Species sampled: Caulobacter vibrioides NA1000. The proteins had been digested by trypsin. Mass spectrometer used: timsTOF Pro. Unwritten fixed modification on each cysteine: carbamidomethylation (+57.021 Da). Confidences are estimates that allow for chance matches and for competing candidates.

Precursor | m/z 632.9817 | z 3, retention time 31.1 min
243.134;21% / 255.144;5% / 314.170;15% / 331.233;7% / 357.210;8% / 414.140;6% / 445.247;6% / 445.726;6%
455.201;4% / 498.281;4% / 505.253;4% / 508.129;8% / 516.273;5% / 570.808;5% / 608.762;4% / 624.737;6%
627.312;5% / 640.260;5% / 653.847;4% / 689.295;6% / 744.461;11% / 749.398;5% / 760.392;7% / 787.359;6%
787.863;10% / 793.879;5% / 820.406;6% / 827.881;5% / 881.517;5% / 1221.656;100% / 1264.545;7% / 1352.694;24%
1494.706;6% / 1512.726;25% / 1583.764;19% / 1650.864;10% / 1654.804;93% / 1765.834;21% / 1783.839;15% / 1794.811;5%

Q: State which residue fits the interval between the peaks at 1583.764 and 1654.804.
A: The difference is 71.040, which corresponds to alanine (A), residue mass 71.037.

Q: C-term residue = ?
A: K, that is, lysine.

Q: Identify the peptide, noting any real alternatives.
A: LEAACMPENHASAALLAK
Reliability: 99%

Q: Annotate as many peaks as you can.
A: 1221.66 (y12) | 1654.80 (y16) | 1512.73 (y14) | 1352.69 (y13) | 1765.83 (y17-H2O) | 243.13 (b2) | 1583.76 (y15) | 314.17 (b3) | 1783.84 (y17) | 744.46 (y8) | 331.23 (y3) | 1494.71 (y14-H2O) | 881.52 (y9) | 627.31 (prec-NH3+++) | 498.28 (y10++)

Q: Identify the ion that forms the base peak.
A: Ion: y12. m/z: 1221.656. Corresponds to the last 12 residues (PENHASAALLAK), charge 1+.